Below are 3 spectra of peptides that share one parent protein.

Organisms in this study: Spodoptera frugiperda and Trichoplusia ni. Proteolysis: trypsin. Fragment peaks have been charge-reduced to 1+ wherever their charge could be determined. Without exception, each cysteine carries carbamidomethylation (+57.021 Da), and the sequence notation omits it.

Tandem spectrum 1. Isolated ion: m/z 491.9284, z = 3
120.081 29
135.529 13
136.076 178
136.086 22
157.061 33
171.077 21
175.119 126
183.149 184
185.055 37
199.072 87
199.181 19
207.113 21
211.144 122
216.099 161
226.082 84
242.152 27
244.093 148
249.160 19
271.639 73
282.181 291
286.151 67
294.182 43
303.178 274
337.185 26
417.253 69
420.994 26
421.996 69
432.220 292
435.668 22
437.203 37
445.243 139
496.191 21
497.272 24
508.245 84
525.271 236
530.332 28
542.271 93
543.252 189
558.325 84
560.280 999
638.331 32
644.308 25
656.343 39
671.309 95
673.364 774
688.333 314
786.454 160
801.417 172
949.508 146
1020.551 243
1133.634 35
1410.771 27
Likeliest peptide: NEPLAYLLQEQR
Probability correct: 99%
Interpreted peaks:
120.081 29 unknown
135.529 13 unknown
136.076 178 imm(Y)
136.086 22 unknown
157.061 33 unknown
171.077 21 unknown
175.119 126 y1
183.149 184 int. PL-CO
185.055 37 unknown
199.072 87 unknown
199.181 19 unknown
207.113 21 unknown
211.144 122 int. PL
216.099 161 a2
226.082 84 b2-H2O
242.152 27 int. LQ
244.093 148 b2
249.160 19 unknown
271.639 73 y4-H2O++
282.181 291 int. PLA
286.151 67 y2-NH3
294.182 43 unknown
303.178 274 y2
337.185 26 y5++
417.253 69 unknown
420.994 26 unknown
421.996 69 unknown
432.220 292 y3
435.668 22 unknown
437.203 37 b4-NH3
445.243 139 int. PLAY
496.191 21 unknown
497.272 24 a5
508.245 84 b5-NH3
525.271 236 b5
530.332 28 unknown
542.271 93 y4-H2O
543.252 189 y4-NH3
558.325 84 unknown
560.280 999 y4
638.331 32 unknown
644.308 25 unknown
656.343 39 y5-NH3
671.309 95 b6-NH3
673.364 774 y5
688.333 314 b6
786.454 160 y6
801.417 172 b7
949.508 146 y7
1020.551 243 y8
1133.634 35 y9
1410.771 27 unknown

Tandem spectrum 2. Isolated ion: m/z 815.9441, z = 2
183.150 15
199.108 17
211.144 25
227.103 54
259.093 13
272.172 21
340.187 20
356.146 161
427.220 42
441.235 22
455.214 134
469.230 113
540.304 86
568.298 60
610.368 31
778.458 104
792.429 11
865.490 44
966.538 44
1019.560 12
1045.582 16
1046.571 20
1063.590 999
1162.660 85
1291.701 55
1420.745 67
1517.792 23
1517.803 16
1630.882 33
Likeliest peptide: IPEEVPTSPAPQIPR
Probability correct: 99%
Interpreted peaks:
183.150 15 a2
199.108 17 int. PT
211.144 25 b2
227.103 54 int. PE
259.093 13 int. EE
272.172 21 y2
340.187 20 b3
356.146 161 int. PEE
427.220 42 int. EVPT
441.235 22 a4
455.214 134 int. PEEV
469.230 113 b4
540.304 86 a5
568.298 60 b5
610.368 31 y5
778.458 104 y7
792.429 11 unknown
865.490 44 y8
966.538 44 y9
1019.560 12 unknown
1045.582 16 y10-H2O
1046.571 20 y10-NH3
1063.590 999 y10
1162.660 85 y11
1291.701 55 y12
1420.745 67 y13
1517.792 23 y14
1517.803 16 unknown
1630.882 33 precursor

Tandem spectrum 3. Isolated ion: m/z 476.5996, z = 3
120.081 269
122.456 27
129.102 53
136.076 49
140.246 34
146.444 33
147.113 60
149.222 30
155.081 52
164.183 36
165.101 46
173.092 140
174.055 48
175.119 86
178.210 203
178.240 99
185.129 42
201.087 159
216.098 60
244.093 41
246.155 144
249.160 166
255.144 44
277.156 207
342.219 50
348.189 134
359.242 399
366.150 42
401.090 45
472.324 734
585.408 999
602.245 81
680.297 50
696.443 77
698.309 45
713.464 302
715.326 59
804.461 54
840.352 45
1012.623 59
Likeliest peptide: AETNEGLQIILAR
Probability correct: 99%
Interpreted peaks:
120.081 269 unknown
122.456 27 unknown
129.102 53 unknown
136.076 49 unknown
140.246 34 unknown
146.444 33 unknown
147.113 60 unknown
149.222 30 unknown
155.081 52 unknown
164.183 36 unknown
165.101 46 unknown
173.092 140 a2
174.055 48 unknown
175.119 86 y1
178.210 203 unknown
178.240 99 unknown
185.129 42 int. LA
201.087 159 b2
216.098 60 int. TN
244.093 41 int. NE
246.155 144 y2
249.160 166 unknown
255.144 44 unknown
277.156 207 unknown
342.219 50 y3-NH3
348.189 134 unknown
359.242 399 y3
366.150 42 unknown
401.090 45 unknown
472.324 734 y4
585.408 999 y5
602.245 81 b6
680.297 50 unknown
696.443 77 y6-NH3
698.309 45 b7-NH3
713.464 302 y6
715.326 59 b7
804.461 54 unknown
840.352 45 unknown
1012.623 59 y9

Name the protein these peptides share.
Coiled-coil and C2 domain-containing protein 1-like isoform X1 (LOC113508184, A0A7E5X3I3, Trichoplusia ni).

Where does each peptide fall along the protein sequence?
IPEEVPTSPAPQIPR (203-217), AETNEGLQIILAR (261-273), NEPLAYLLQEQR (450-461).

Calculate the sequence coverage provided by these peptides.
Sequence coverage: 40/860 residues, 5%.